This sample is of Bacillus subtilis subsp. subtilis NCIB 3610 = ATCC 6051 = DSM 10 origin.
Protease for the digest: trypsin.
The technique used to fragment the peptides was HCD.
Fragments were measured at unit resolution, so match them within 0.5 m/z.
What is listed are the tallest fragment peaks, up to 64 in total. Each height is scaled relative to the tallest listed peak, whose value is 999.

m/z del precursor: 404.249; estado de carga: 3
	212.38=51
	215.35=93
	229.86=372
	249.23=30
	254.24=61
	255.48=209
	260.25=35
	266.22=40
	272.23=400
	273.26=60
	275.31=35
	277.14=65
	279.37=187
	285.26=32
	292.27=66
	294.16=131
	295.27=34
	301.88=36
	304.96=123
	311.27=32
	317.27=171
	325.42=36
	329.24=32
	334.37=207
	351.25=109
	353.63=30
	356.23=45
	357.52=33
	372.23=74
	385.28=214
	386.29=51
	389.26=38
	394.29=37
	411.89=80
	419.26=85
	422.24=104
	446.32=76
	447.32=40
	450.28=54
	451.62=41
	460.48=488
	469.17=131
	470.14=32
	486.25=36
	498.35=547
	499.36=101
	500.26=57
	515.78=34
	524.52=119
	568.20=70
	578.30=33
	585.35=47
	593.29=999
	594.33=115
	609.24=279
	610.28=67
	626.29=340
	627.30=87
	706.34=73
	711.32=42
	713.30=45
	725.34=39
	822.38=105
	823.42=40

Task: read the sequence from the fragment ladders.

From precursor m/z 404.249 and charge 3+, the neutral mass comes to 1209.725 Da.

y ladder (C-terminus first), start = water + proton (19.018):
y2 272.23: +253.21 = a gap, perhaps P + R
y3 385.28: +113.05 = L/I
y4 498.35: +113.07 = L/I
y5 626.29: +127.94 = K/Q
Last y -> MH+ (whole peptide): 584.44 = a gap, left open

From a start of one proton (1.007), the b ions read from the N-terminal end:
b2 292.27: +291.26 = a gap, perhaps C(+57.02) + M, or K/Q + Y
b3 389.26: +96.99 = P
b4 486.25: +96.99 = P
b5 585.35: +99.10 = V

What the steps support is <gap 291.26>PPV(K/Q)LL<gap 253.21>; they leave the rest open. L stands for leucine or isoleucine, which have the same mass.

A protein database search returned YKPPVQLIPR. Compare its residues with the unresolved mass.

Gap 291.26 -> YK (291.158)
Gap 253.21 -> PR (253.154)
Calculated mass 1209.723 Da; observed 1209.725 Da.

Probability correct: 0.99
Explained peaks: 498.35 y4 | 460.48 y8^2 | 272.23 y2 | 626.29 y5 | 385.28 y3 | 469.17 b4-NH3 | 524.52 y9^2 | 499.36 y4 M+1 | 627.30 y5 M+1 | 411.89 y7^2 | 372.23 b3-NH3 | 292.27 b2 | 386.29 y3 M+1 | 585.35 b5 | 389.26 b3 | 486.25 b4 | 470.14 b4-NH3 M+1